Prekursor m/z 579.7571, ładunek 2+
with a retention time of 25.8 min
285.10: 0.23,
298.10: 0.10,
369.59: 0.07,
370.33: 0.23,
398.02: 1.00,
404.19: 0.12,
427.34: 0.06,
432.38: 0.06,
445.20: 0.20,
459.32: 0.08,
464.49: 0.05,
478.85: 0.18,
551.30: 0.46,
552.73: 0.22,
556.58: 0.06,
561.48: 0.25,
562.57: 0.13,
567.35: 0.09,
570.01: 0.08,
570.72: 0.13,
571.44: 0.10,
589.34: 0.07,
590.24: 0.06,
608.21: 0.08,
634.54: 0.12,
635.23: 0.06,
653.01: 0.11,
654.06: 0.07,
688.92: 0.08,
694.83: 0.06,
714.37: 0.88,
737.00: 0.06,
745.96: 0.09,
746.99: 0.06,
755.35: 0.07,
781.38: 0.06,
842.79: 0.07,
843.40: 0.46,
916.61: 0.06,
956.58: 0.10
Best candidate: DSLEYFNDR
Probability correct: 0.99
Calculated mass: 1157.4989 Da
Precursor error: +0.6 ppm
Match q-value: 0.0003
Measured neutral mass: 1157.500 Da
Residues the ladder does not order: D1-S2, N7-R9
What each peak is: y3 = 404.19; y4 = 551.30; y5 = 714.37; y6 = 843.40; y7 = 956.58; y7^2 = 478.85; b4 = 445.20; b5 = 608.21; b6 = 755.35; b3-H2O = 298.10; b4-H2O = 427.34; precursor-H2O^2 = 570.72

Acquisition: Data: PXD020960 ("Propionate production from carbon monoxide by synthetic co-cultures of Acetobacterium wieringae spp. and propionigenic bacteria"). Species listed for the study: Acetobacterium wieringae and Anaerotignum neopropionicum DSM 3847. Cell pellets lysed in SDS buffer with sonication; 60 µg protein run shortly on SDS-PAGE, lane cut into four slices, reduced, alkylated, in-gel trypsin digested, C18 cleanup; nanoLC C18 reversed phase, LTQ-Orbitrap XL positive mode, data-dependent CID MS/MS, label-free quantitation. Sample details: strain: Acetobacterium wieringae strain JM + Anaerotignum neopropionicum DSM 3847; material: cell pellet; treatment: carbon monoxide with 20 mM acetate; medium: basal medium with 1 mM formate, 0.1 g/L yeast extract, 20 mM acetate, CO/N2/CO2 (50:30:20) headspace; time: day 4; extract: SDS lysate, in-gel trypsin digest; fraction: gel slice 1. Proteins were digested with trypsin. The fragments were produced by CID. Fragment masses are of low resolution, good to about 0.5 m/z.